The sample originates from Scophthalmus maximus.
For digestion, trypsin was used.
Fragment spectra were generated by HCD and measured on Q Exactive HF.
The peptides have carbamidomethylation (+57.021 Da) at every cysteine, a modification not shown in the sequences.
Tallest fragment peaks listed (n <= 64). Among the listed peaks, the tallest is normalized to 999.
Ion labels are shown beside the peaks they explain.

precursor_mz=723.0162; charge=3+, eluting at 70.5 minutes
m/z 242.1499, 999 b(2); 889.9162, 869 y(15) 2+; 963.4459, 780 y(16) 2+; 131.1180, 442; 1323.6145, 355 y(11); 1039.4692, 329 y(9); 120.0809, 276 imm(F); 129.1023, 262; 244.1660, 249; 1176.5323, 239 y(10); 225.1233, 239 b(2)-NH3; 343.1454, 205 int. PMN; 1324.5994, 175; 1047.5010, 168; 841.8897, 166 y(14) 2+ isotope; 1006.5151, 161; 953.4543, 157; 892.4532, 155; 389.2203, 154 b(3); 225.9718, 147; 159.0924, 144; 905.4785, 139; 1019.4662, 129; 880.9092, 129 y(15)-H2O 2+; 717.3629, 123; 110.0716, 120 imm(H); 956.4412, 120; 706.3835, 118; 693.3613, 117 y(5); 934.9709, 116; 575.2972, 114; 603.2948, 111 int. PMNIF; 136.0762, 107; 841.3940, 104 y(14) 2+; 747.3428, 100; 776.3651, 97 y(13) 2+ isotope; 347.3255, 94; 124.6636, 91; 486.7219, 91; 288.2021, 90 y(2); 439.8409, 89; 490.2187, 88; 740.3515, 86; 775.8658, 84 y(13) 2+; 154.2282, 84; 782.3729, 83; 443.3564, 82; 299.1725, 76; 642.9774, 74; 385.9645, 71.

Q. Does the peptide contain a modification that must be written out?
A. No reportable modification.

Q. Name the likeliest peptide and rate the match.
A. LQFPMNIFHSGSDEFEIR (prob. 0.99)

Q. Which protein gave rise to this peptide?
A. Translation initiation factor eIF2B subunit epsilon (F2P81_000968, A0A6A4TPW4), residues 580 to 597; it is shared, with other genes numbering 2.